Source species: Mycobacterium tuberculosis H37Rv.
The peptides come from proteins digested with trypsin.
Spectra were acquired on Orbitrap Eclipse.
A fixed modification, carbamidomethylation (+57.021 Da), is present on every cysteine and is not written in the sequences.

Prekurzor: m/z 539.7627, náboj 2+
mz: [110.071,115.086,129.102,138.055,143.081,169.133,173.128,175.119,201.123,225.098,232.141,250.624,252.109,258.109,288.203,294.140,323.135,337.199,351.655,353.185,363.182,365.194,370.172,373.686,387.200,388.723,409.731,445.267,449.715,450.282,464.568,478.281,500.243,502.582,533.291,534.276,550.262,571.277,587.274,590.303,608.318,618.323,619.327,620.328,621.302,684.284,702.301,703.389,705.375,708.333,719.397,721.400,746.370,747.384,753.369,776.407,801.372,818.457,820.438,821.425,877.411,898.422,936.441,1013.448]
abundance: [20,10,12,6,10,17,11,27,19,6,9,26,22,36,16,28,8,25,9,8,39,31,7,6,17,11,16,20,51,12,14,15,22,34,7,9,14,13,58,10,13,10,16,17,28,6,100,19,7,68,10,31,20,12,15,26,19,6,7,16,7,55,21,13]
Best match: AADLSAYPDR - firm, 99%
Mods: none
Elemental formula: C46H71N13O17
Calculated monoisotopic mass: 1077.5091 Da
Intensity explained: 21%
Backbone bonds with an ion: 7 of 9
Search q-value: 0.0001
From protein: Pyridoxal phosphate homeostasis protein (Rv2148c, P9WFQ7)
Protein positions: 2-11
Organism: Mycobacterium tuberculosis
Measured neutral mass: 1077.511 Da
Residues the ladder does not order: P8-D9
Identified fragments:
a2: 115.086
b2: 143.081
y1: 175.119
b3: 258.109
b4-H2O: 353.185
y3-NH3: 370.172
y3: 387.200
y4: 550.262
y5: 621.302
y6: 708.333
y7: 821.425
y8: 936.441
Apparently also in the isolation window: IGGHLKDPVDSHMGR, charge 3, m/z 540.28; its peaks: y2 232.141, y3 363.182, b4 365.194, b5 478.281, y4 500.243, y5 587.274, y6 702.301, b7 721.400, y7 801.372, b8 818.457, y8 898.422, y9 1013.448